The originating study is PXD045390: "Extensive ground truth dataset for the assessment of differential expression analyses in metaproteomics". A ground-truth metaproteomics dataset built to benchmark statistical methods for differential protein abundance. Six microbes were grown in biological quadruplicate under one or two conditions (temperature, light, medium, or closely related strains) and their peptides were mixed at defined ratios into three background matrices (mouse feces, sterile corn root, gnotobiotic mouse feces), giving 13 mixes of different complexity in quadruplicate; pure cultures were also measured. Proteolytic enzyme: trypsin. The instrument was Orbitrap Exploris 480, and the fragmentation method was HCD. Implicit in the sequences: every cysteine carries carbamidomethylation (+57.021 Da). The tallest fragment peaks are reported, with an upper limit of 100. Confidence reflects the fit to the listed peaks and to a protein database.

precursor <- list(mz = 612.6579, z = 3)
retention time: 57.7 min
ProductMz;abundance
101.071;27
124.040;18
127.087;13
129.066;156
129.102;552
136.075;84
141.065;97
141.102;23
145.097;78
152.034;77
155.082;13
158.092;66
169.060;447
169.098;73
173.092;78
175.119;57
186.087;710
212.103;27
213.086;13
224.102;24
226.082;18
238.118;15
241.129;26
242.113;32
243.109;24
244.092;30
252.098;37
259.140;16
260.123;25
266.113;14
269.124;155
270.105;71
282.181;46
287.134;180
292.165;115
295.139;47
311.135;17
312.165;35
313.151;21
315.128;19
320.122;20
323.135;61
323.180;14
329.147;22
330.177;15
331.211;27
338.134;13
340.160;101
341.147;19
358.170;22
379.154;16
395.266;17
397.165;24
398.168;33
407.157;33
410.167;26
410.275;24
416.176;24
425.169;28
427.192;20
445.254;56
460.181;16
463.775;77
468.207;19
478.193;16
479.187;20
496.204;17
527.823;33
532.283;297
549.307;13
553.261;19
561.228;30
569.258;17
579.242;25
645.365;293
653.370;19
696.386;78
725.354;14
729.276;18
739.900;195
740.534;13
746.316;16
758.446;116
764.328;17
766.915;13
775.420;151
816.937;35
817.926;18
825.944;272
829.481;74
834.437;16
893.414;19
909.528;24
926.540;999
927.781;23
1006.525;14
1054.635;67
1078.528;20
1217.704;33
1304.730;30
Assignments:
- 175.119: y1
- 331.211: y3
- 445.254: y4
- 532.283: y5
- 645.365: y6
- 758.446: y7
- 829.481: y8
- 926.540: y9
- 463.775: y9^2
- 1054.635: y10
- 527.823: y10^2
- 1217.704: y11
- 1304.730: y12
- 696.386: y13^2
- 739.900: y14^2
- 775.420: y15^2
- 825.944: y16^2
- 186.087: b2
- 287.134: b3
- 358.170: b4
- 1078.528: b11
- 766.915: y15-NH3^2
- 816.937: y16-H2O^2
- 169.060: b2-NH3
- 269.124: b3-H2O
- 270.105: b3-NH3
- 340.160: b4-H2O
- 341.147: b4-NH3
- 427.192: b5-H2O
- 764.328: b8-H2O
- 158.092: a2
- 259.140: a3
- 330.177: a4
- 141.102: internal-PA-CO
- 145.097: internal-TA-CO
- 155.082: internal-TA-H2O
- 169.098: internal-PA
- 173.092: internal-TA
- 242.113: internal-TAS-H2O
- 260.123: internal-TAS
- 282.181: internal-PAI
- 292.165: internal-YK
- 320.122: internal-SSY-H2O
- 338.134: internal-SSY
- 395.266: internal-PAIL
- 410.275: internal-KPAI
- 425.169: internal-SSSY
- 101.071: imm. Q
- 136.075: imm. Y
Assignment: GQTASSSYKPAILSNGVR, probability 99%
PTMs: none
Monoisotopic mass: 1834.9537 Da
Error: -1.0 ppm
Cleavages seen: 15 of 17
Observed mass: 1834.952 Da
Order not fixed by the main ion series: G1-Q2, G16-V17